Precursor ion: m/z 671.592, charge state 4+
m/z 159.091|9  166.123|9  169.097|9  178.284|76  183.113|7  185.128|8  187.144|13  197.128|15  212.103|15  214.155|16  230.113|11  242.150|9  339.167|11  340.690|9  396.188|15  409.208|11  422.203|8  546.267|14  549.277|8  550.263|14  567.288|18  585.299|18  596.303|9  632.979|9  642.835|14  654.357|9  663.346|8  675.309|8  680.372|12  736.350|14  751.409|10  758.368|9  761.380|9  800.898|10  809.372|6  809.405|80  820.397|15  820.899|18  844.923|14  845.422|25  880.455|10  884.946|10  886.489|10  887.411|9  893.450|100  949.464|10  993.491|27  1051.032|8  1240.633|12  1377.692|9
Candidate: QLNGATIAEPAPYRDIQGLEHFDK, highly likely
Molecular formula: C119H183N33O38; Theoretical neutral mass: 2682.3402 Da; Matched intensity: 57%; Protein: UvrABC system protein A (uvrA, Q8X5U9); Species: Escherichia coli; Observed mass: 2682.339 Da
Fragment ions:
- 893.450: y15++
- 809.405: y13++
- 993.491: y17++
- 845.422: y7
- 585.299: b6
- 567.288: b6-H2O
- 214.155: a2
- 396.188: b4-NH3
- 212.103: int(GAT-H2O)
- 546.267: y4
- 844.923: y14++
- 680.372: b7-H2O
- 409.208: y3
- 339.167: b3-NH3
- 230.113: int(GAT)
- 880.455: b9-H2O
- 751.409: b8-H2O
- 800.898: y13-NH3++
- 949.464: y16-NH3++
- 169.097: int(PA)
- 242.150: b2
- 675.309: y5
- 185.128: int(IA)

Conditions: Source organism: Escherichia coli. The study develops and validates false-discovery-rate estimation for protein-protein interactions identified by crosslinking mass spectrometry in E. coli. In this dataset, complexes affinity-purified from E. coli K12 strains with endogenously SPA-tagged RpoB, NusG or YacL were crosslinked with the photoactivatable crosslinker sulfo-SDA. Crosslinked peptides were separated by size exclusion and acquired per fraction in duplicate injections to map the binding site of YacL on RNA polymerase. The sample: run type: fraction series; strain: K12; material: affinity pull-down eluate from cell lysate; genotype: SPA-tagged yacL; treatment: anti-FLAG pull-down, bait YacL; extract: sulfo-SDA crosslinked tryptic peptides, peptide size exclusion fraction; fraction: SEC fraction 07. Peptides were generated by digestion with trypsin. MS instrument: Orbitrap Fusion Lumos.